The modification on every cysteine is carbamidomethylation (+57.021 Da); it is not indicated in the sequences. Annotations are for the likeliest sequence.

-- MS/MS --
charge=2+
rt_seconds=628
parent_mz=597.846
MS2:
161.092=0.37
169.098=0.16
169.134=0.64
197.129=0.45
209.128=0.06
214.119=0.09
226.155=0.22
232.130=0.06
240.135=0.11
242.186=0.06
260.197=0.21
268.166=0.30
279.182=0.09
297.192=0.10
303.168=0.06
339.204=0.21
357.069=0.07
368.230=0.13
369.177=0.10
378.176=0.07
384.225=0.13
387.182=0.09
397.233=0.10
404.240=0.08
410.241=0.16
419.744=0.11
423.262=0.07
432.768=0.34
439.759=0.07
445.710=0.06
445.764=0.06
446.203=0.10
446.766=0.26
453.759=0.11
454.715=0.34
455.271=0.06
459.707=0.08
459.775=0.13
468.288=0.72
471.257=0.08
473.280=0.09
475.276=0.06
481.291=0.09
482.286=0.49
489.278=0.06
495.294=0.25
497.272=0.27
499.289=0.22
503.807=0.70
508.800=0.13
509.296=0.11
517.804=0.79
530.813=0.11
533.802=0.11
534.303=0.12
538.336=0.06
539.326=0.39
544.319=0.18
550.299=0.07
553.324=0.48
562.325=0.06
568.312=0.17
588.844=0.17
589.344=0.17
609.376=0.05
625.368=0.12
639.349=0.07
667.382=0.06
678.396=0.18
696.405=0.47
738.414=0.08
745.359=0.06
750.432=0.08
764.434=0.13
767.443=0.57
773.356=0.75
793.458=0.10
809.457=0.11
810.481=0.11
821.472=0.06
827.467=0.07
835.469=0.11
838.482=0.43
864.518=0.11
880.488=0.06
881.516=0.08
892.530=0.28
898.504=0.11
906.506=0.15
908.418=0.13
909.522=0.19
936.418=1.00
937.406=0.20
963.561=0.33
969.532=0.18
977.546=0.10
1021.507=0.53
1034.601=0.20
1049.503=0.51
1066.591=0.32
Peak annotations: 161.092 (y(2) +AA); 232.130 (y(3) +A); 303.168 (y(4) +A); 471.257 (y(6) +PA); 898.504 (y(10)); 969.532 (y(11) +A); 1066.591 (y(12) +P); 533.802 (y(12)²⁺); 226.155 (b(2) +KP); 297.192 (b(3) +A); 892.530 (b(9)); 446.766 (b(9)²⁺); 963.561 (b(10) +A); 482.286 (b(10)²⁺); 1034.601 (b(11) +A); 517.804 (b(11)²⁺); 553.324 (b(12)²⁺ +A); 214.119 (y(3)-H2O); 880.488 (y(10)-H2O); 209.128 (b(2)-NH3); 279.182 (b(3)-H2O); 473.280 (b(10)-H2O²⁺); 508.800 (b(11)-H2O²⁺); 509.296 (b(11)-NH3²⁺); 544.319 (b(12)-H2O²⁺); 588.844 (p-H2O²⁺); 240.135 (int(APA)); 268.166 (int(PAV)); 368.230 (int(KAPA)); 534.303 (y(12)²⁺ iso1); 589.344 (p-H2O²⁺ iso1)
Call: KPAVEKAPAAAAA (99%)
Modifications: none
Elemental formula: C53H91N15O16
Monoisotopic mass: 1193.6768 Da
Bond coverage: 8 of 12
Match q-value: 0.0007
Source protein: Histone H2B (LOC104244716, A0A1U7Y981)
Neutral mass: 1193.677 Da
Peptide ends: one end was not made by the enzyme

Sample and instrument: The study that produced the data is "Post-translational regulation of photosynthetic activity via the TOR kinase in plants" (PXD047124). Organism of origin: Nicotiana benthamiana. The proteins underwent trypsin digestion. Instrument: Q Exactive (fragmentation by HCD).